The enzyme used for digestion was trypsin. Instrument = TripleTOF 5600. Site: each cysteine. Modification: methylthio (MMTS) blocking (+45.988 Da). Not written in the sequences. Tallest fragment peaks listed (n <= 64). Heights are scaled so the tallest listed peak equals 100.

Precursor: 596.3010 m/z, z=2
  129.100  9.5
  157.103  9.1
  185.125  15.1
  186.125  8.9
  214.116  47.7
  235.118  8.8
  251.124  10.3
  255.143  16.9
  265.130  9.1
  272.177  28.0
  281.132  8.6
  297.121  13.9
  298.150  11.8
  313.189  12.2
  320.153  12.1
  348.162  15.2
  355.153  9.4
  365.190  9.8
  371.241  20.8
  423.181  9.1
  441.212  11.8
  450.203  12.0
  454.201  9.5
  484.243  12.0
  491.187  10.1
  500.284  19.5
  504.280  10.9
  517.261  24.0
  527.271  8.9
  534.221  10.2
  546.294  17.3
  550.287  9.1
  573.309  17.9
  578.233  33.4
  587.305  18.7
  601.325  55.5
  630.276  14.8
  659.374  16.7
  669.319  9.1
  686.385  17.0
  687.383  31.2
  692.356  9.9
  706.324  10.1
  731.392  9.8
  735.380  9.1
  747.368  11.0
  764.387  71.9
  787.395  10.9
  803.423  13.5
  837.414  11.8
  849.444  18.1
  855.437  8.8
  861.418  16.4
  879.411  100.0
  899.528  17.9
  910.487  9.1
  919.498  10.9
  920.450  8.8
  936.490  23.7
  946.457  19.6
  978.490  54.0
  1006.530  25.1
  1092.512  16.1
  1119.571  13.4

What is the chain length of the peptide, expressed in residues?
10 residues.

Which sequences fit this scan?
VNVDYTEVPR (very strong, 99%)

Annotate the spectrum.
m/z 186.13: a_2
m/z 214.12: b_2
m/z 255.14: y_2-NH3
m/z 272.18: y_2
m/z 313.19: b_3
m/z 371.24: y_3
m/z 500.28: y_4
m/z 587.31: prec-H2O 2+
m/z 601.33: y_5
m/z 747.37: y_6-NH3
m/z 764.39: y_6
m/z 861.42: y_7-H2O
m/z 879.41: y_7
m/z 920.45: b_8
m/z 978.49: y_8
m/z 1092.51: y_9